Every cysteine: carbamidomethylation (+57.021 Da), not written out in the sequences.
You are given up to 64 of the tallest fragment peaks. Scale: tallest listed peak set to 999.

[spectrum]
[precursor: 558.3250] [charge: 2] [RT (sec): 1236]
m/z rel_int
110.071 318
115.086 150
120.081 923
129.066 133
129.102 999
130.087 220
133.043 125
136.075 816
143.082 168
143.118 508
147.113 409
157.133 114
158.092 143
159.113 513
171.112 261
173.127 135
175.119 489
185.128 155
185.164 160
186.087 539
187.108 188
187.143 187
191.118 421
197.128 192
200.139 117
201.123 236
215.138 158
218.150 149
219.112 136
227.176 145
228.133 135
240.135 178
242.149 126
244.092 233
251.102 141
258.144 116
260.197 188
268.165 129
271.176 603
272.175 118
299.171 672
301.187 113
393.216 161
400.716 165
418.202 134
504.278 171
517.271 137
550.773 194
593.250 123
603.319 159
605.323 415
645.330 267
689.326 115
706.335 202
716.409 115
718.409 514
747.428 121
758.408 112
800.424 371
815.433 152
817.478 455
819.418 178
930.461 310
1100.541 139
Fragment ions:
- 147.113: y1
- 218.150: y2
- 504.278: y6
- 605.323: y7
- 718.409: y8
- 817.478: y9
- 129.066: b2
- 186.087: b3
- 299.171: b4
- 129.102: y1-18
- 130.087: y1-17
- 200.139: y2-18
- 201.123: y2-17
- 271.176: y3-18
- 158.092: a3
- 228.133: internal GGI
Likeliest peptide: AGGIVLTGSAAAK
Confidence in the match: near certain
Alternative assignments: none
Explained intensity: 35% | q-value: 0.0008 | Specificity: one end was not made by the enzyme | Stretches of unproven order: A1-G2, G8-A11

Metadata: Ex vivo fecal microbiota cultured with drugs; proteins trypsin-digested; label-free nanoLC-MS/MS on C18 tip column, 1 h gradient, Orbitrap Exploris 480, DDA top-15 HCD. Sample details: organism: human gut metagenome; material: feces (ex vivo cultured gut microbiota). Digested with trypsin. Peptides were fragmented with HCD and the spectra were recorded on Orbitrap Exploris 480.